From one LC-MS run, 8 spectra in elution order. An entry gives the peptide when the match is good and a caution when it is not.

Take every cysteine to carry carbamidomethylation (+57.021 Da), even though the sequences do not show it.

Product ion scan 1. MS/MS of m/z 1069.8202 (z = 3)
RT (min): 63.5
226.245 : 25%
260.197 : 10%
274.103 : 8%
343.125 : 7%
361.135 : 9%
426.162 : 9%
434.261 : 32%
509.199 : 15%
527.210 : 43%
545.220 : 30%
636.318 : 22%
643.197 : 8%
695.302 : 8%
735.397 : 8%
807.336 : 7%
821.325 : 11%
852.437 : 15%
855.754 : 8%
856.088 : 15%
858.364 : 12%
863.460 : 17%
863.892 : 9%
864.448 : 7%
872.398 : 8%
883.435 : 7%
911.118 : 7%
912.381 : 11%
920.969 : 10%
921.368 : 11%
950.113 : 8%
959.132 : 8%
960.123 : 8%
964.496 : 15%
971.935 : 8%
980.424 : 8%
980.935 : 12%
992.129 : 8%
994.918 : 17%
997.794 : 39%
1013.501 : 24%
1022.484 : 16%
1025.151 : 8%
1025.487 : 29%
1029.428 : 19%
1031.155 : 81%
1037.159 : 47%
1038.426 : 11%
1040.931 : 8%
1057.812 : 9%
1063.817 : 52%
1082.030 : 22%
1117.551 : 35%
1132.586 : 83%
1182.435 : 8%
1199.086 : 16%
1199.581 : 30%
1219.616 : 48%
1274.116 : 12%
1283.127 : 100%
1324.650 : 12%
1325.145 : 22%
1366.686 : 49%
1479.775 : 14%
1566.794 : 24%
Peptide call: TDGSTT[Phospho]PAYAHGQHHSIFSPATGAVSDSSLK [0.90]; alternatively TDGST[Phospho]TPAYAHGQHHSIFSPATGAVSDSSLK [0.05]
Same sequence; the site is what is uncertain.
Mods: phosphorylation on T6; Calculated monoisotopic mass: 3206.4306 Da; Cleavages seen: 20 of 30
Fragment annotation (top candidate): 260.197 [y2]; 274.103 [b3]; 343.125 [b4-H2O]; 361.135 [b4]; 434.261 [y4]; 545.220 [b6-H3PO4]; 636.318 [y6]; 643.197 [b6]; 735.397 [y7]; 821.325 [b15++]; 852.437 [y17++]; 872.398 [b17-H3PO4++]; 912.381 [b17-H2O++]; 920.969 [y18++]; 964.496 [y10]; 994.918 [b18++]; 997.794 [y29+++]; 1013.501 [y20++]; 1029.428 [b19-H2O++]; 1037.159 [p-H3PO4+++]; 1038.426 [b19++]; 1063.817 [p-H2O+++]; 1082.030 [y21++]; 1117.551 [y22++]; 1132.586 [y12]; 1182.435 [b11]; 1199.086 [y23++]; 1199.581 [y23++ isotope]; 1219.616 [y13]; 1274.116 [y25-H2O++]; 1283.127 [y25++]; 1324.650 [y26-H3PO4++]; 1325.145 [y26-H3PO4++ isotope]; 1366.686 [y14]; 1479.775 [y15]; 1566.794 [y16]

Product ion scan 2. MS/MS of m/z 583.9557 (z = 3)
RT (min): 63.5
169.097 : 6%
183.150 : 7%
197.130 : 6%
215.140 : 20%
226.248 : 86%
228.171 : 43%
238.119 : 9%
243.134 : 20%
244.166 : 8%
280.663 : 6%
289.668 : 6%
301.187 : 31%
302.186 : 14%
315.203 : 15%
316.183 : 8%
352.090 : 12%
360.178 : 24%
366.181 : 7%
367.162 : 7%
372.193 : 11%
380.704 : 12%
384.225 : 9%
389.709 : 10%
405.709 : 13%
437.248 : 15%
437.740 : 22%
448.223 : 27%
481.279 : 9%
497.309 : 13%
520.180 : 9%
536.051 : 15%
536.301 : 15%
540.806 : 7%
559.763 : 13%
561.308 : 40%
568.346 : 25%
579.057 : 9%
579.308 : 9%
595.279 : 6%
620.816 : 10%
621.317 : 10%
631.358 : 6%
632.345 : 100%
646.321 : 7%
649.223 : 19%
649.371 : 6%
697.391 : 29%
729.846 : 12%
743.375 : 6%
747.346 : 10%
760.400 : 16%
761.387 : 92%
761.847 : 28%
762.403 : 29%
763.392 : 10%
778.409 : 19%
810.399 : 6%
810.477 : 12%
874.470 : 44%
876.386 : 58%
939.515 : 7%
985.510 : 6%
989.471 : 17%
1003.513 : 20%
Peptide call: VKPSS[Phospho]PAELEALM[Oxidation]GPK [0.95]
Mods: phosphorylation on S5 and oxidation on M13; Calculated monoisotopic mass: 1748.8420 Da; Cleavages seen: 9 of 15
Fragment annotation: 169.097 [PA internal]; 215.140 [EL-CO internal]; 228.171 [b2]; 243.134 [EL internal]; 244.166 [y2]; 289.668 [b6-H3PO4++]; 301.187 [y3]; 352.090 [PSS[Phospho] internal]; 372.193 [y7-H2O++]; 384.225 [y4-CH4SO]; 389.709 [b8-H3PO4++]; 437.740 [y8++]; 448.223 [y4]; 481.279 [b5-H3PO4]; 497.309 [y5-CH4SO]; 520.180 [PSS[Phospho]PA internal]; 559.763 [b10++]; 561.308 [y5]; 568.346 [y6-CH4SO]; 595.279 [b11++]; 620.816 [y12-H3PO4++]; 621.317 [y12-H3PO4++ isotope]; 632.345 [y6]; 649.223 [PSS[Phospho]PAE internal]; 649.371 [b7-H3PO4]; 697.391 [y7-CH4SO]; 729.846 [y14-CH4SO++]; 743.375 [y7-H2O]; 747.346 [b7]; 761.387 [y7]; 761.847 [y14++]; 778.409 [b8-H3PO4]; 810.477 [y8-CH4SO]; 874.470 [y8]; 876.386 [b8]; 939.515 [y9-CH4SO]; 985.510 [y9-H2O]; 989.471 [b9]; 1003.513 [y9]

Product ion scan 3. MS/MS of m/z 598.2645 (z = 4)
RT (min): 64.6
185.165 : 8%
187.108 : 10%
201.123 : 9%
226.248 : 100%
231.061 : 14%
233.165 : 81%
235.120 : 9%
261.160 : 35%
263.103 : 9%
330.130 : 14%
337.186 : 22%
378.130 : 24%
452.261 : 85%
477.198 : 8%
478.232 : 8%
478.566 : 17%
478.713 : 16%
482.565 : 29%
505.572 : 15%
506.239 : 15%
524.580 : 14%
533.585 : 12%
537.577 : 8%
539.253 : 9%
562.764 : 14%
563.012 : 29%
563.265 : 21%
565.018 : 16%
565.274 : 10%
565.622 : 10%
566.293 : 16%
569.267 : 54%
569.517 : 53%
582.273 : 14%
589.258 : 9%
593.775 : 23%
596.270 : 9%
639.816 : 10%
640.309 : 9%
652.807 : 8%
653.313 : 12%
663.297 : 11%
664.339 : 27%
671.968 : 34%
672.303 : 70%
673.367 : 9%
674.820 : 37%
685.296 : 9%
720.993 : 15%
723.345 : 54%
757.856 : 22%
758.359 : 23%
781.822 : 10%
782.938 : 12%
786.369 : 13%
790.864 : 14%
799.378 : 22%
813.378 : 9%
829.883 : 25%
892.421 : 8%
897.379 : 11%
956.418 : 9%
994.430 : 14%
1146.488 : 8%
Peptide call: LFDDVSTS[Phospho]PPASYHEPDPHAK [0.85]; alternatively LFDDVS[Phospho]TSPPASYHEPDPHAK [0.05]
Same sequence; the site is what is uncertain.
Mods: phosphorylation on S8; Calculated monoisotopic mass: 2389.0264 Da; Cleavages seen: 5 of 20
Fragment annotation (top candidate): 201.123 [y2-NH3]; 233.165 [a2]; 261.160 [b2]; 330.130 [DDV internal]; 378.130 [FDD internal]; 452.261 [y4]; 477.198 [FDDV internal]; 482.565 [y13+++]; 664.339 [y6]; 674.820 [y12++]; 685.296 [PASYHE internal]; 723.345 [y13++]; 757.856 [y14-H3PO4++]; 758.359 [y14-H3PO4++ isotope]

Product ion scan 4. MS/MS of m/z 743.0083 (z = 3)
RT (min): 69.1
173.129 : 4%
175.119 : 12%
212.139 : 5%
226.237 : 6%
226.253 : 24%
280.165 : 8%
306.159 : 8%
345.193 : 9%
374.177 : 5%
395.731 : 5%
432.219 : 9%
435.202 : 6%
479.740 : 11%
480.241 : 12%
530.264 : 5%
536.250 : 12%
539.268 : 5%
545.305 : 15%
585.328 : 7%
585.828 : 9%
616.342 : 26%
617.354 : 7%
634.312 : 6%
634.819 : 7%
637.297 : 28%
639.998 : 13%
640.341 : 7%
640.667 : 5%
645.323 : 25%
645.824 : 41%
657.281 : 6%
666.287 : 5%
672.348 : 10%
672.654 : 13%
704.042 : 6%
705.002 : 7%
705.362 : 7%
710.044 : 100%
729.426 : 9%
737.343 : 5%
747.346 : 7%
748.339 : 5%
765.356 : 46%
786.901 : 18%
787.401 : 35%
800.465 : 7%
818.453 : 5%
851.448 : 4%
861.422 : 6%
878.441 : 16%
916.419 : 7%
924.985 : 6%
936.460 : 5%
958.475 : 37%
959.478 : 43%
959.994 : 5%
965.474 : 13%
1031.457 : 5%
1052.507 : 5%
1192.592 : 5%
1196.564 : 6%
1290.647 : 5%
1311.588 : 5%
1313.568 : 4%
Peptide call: LS[Phospho]HLASNIDSGSSIQTTEMR [0.60]; alternatively LSHLAS[Phospho]NIDSGSSIQTTEMR [0.40]
Same sequence; the site is what is uncertain.
Fragment annotation (top candidate): 175.119 [y1]; 306.159 [y2]; 374.177 [y6-H2O++]; 435.202 [y3]; 536.250 [y4]; 539.268 [b11-H3PO4++]; 637.297 [y5]; 666.287 [b13-H2O++]; 705.362 [b7-H3PO4]; 747.346 [y6-H2O]; 765.356 [y6]; 818.453 [b8-H3PO4]; 861.422 [y7-NH3]; 878.441 [y7]; 965.474 [y8]; 1031.457 [b9]; 1052.507 [y9]; 1196.564 [y11]; 1311.588 [y12]

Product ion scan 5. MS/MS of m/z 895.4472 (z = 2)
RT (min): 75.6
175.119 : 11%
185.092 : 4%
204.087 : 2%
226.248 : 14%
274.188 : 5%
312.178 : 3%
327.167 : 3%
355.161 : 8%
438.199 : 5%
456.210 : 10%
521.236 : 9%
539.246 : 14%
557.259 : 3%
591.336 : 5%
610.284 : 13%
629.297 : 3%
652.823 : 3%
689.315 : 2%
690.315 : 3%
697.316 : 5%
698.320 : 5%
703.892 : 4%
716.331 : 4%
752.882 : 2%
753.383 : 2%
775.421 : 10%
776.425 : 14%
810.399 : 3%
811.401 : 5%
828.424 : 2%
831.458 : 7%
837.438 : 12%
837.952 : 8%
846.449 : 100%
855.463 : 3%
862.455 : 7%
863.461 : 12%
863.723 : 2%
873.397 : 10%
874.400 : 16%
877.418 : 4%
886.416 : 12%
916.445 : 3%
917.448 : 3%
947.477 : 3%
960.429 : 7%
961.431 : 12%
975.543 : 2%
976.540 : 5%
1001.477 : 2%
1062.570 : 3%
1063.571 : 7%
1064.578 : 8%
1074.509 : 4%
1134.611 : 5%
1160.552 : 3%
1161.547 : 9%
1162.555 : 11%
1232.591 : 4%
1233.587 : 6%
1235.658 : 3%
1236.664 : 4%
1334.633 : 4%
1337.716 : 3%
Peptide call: AVDSLPLPRPSS[Phospho]SEVR [0.35]; alternatively AVDSLPLPRPSSS[Phospho]EVR [0.30]; alternatively AVDSLPLPRPS[Phospho]SSEVR [0.25]
Same sequence; the site is what is uncertain.
Fragment annotation (top candidate): 175.119 [y1]; 274.188 [y2]; 355.161 [b4-H2O]; 539.246 [y9-NH3++]; 652.823 [y11++]; 703.892 [y13-H3PO4++]; 752.882 [y13++]; 753.383 [y13++ isotope]; 810.399 [y14++]

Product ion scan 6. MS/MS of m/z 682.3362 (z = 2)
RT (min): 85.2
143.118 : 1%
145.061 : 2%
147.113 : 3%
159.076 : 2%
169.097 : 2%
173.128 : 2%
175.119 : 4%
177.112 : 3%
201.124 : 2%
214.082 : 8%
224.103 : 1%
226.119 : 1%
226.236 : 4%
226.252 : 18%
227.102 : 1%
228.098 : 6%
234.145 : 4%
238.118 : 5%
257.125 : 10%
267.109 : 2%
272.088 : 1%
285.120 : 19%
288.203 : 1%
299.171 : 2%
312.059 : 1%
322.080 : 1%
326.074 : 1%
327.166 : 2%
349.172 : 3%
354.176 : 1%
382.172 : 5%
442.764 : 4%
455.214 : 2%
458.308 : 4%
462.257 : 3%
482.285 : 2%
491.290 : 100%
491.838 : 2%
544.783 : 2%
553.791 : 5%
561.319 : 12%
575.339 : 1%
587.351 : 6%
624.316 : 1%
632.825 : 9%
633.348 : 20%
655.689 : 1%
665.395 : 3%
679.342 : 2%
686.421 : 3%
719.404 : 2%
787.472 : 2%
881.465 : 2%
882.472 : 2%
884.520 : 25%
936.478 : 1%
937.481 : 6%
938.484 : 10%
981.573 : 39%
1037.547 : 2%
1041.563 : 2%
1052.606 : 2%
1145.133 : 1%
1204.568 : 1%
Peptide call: SGS[Phospho]APPTVEGLLR [0.98]
Mods: phosphorylation on S3; Calculated monoisotopic mass: 1362.6544 Da; Cleavages seen: 10 of 12
Fragment annotation: 145.061 [b2]; 169.097 [AP internal]; 173.128 [TV-CO internal]; 175.119 [y1]; 201.124 [TV internal]; 214.082 [b3-H3PO4]; 285.120 [b4-H3PO4]; 288.203 [y2]; 312.059 [b3]; 382.172 [b5-H3PO4]; 442.764 [y8++]; 458.308 [y4]; 482.285 [y9-H2O++]; 491.290 [y9++]; 561.319 [y11-H3PO4++]; 587.351 [y5]; 633.348 [p-H3PO4++]; 679.342 [b8-H3PO4]; 686.421 [y6]; 787.472 [y7]; 884.520 [y8]; 981.573 [y9]; 1052.606 [y10]

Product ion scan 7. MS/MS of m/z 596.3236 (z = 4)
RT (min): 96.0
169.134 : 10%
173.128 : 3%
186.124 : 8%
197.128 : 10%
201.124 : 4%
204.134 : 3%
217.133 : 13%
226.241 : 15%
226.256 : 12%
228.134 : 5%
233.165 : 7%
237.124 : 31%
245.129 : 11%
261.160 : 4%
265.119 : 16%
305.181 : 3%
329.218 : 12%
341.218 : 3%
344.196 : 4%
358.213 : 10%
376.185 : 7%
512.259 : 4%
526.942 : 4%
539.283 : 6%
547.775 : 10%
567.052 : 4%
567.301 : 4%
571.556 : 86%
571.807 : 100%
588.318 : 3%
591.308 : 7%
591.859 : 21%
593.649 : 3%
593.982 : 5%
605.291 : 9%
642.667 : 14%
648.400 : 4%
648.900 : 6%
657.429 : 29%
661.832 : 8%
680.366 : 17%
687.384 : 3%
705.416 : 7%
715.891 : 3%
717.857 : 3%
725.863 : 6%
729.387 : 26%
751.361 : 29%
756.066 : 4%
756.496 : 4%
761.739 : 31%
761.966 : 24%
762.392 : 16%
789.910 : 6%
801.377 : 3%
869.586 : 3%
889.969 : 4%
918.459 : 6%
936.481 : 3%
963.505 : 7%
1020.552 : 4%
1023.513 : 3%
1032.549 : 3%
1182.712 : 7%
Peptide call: VPFLFTVKQLDASGKPDSFTGK [0.99]
Mods: none; Calculated monoisotopic mass: 2381.2631 Da; Cleavages seen: 16 of 21
Fragment annotation: 169.134 [a2]; 186.124 [y2-H2O]; 197.128 [b2]; 204.134 [y2]; 305.181 [y3]; 329.218 [TVK internal]; 344.196 [b3]; 358.213 [PFL internal]; 376.185 [y7++]; 512.259 [y10++]; 526.942 [y15+++]; 539.283 [y5]; 547.775 [y11++]; 571.556 [y21++++]; 571.807 [y21++++ isotope]; 593.649 [y17+++]; 593.982 [y17+++ isotope]; 605.291 [y12++]; 642.667 [y18+++]; 661.832 [y13++]; 680.366 [y19+++]; 687.384 [b6-H2O]; 725.863 [y14++]; 729.387 [y20+++]; 751.361 [y7]; 761.739 [y21+++]; 789.910 [y15++]; 889.969 [y17++]; 918.459 [y9-H2O]; 936.481 [y9]; 963.505 [y18++]; 1023.513 [y10]

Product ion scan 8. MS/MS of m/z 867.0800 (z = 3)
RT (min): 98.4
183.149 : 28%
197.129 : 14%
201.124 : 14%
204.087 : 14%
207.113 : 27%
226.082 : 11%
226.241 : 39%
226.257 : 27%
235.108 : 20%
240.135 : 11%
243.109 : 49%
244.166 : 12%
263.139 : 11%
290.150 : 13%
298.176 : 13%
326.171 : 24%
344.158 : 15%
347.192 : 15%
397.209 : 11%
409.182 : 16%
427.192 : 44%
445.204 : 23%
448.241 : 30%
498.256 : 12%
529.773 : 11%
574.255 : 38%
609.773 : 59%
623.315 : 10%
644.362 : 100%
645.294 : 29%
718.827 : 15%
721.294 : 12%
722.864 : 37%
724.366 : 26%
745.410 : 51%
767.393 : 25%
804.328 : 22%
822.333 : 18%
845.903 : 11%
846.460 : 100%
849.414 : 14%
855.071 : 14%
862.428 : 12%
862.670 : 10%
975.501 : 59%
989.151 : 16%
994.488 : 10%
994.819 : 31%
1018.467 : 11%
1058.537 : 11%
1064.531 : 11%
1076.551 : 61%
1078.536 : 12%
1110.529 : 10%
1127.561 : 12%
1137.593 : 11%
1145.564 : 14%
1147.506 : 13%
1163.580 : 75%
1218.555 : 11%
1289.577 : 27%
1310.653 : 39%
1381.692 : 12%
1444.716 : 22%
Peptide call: NQTT[Phospho]PVTPVEAAFSTETTPVTAEK [0.75]; alternatively NQTTPVT[Phospho]PVEAAFSTETTPVTAEK [0.20]
Same sequence; the site is what is uncertain.
Fragment annotation (top candidate): 197.129 [PV internal]; 201.124 [VT internal]; 207.113 [FS-CO internal]; 226.082 [b2-NH3]; 235.108 [FS internal]; 243.109 [b2]; 290.150 [AAF internal]; 298.176 [PVT internal]; 326.171 [PVE internal]; 344.158 [b3]; 347.192 [y3]; 397.209 [PVEA internal]; 427.192 [b4-H3PO4]; 448.241 [y4]; 498.256 [PVTAE internal]; 529.773 [y10-H2O++]; 623.315 [b6-H3PO4]; 644.362 [y6]; 721.294 [b6]; 724.366 [b7-H3PO4]; 745.410 [y7]; 804.328 [b7-H2O]; 822.333 [b7]; 846.460 [y8]; 975.501 [y9]; 1018.467 [b9]; 1058.537 [y10-H2O]; 1076.551 [y10]; 1145.564 [y11-H2O]; 1147.506 [b10]; 1163.580 [y11]; 1218.555 [b11]; 1289.577 [b12]; 1310.653 [y12]; 1381.692 [y13]

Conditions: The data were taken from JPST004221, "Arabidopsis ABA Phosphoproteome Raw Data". Sampled organism(s): Arabidopsis thaliana. The study tracks how the Arabidopsis phosphoproteome responds to abscisic acid over time in shoots and roots. Two-week-old wild-type Col-0 seedlings were treated with 50 µM ABA for 0, 15, 30 and 90 min, with three independent biological replicates per condition. Sample conditions: strain: Col-0; genotype: wild type; material: shoot; treatment: abscisic acid (ABA); dose: 50 µM; time: 90 min; extract: phosphopeptide enrichment (HAMMOC). Digestion: trypsin. The instrument was Q Exactive, and the fragmentation method was HCD.